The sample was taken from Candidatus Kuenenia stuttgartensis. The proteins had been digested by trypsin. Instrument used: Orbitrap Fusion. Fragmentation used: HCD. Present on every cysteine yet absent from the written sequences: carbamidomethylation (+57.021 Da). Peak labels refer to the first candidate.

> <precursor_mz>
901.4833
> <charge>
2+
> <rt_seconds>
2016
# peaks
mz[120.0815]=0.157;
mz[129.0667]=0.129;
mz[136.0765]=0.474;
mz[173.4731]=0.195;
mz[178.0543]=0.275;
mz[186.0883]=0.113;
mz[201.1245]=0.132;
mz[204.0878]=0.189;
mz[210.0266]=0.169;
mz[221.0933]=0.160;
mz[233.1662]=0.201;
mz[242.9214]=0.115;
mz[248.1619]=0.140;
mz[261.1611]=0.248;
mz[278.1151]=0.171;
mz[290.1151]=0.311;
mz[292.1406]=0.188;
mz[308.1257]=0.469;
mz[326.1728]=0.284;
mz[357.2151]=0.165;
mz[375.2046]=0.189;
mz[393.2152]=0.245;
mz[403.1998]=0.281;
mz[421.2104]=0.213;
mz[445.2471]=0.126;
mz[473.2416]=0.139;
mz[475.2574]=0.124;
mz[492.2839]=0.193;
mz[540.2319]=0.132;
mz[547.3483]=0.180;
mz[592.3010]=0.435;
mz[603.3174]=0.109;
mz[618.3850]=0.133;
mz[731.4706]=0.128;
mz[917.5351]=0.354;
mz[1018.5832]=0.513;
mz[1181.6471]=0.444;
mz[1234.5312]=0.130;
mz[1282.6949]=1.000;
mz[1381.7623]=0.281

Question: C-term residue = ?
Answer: Residue: lysine (K).

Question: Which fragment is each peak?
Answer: y2 at 248.16 | y5 at 547.35 | y6 at 618.39 | y7 at 731.47 | y9 at 917.54 | y10 at 1018.58 | y11 at 1181.65 | y12 at 1282.69 | y13 at 1381.76 | b2 at 221.09 | b3 at 308.13 | b4 at 421.21 | b3-H2O at 290.12 | b4-H2O at 403.20 | b6-H2O at 603.32 | a4 at 393.22 | int. SL at 201.12 | int. GSLV at 357.22 | Imm-Y at 136.08

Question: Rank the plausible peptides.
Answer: YGSLVTYTGELASLVTK
Assignment confidence: 99%

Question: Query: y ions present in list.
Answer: y2, y5, y6, y7, y9, y10, y11, y12 and y13.

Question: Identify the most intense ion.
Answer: It is y12 at m/z 1282.6949: the last 12 residues (TYTGELASLVTK), charge 1+.

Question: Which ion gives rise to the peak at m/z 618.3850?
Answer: The peak at m/z 618.3850 is y6: the last 6 residues (ASLVTK), charge 1+.

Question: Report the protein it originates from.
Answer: phospholipase D (pld_1, Q1Q2C3, Kuenenia stuttgartiensis), residues 297 to 313.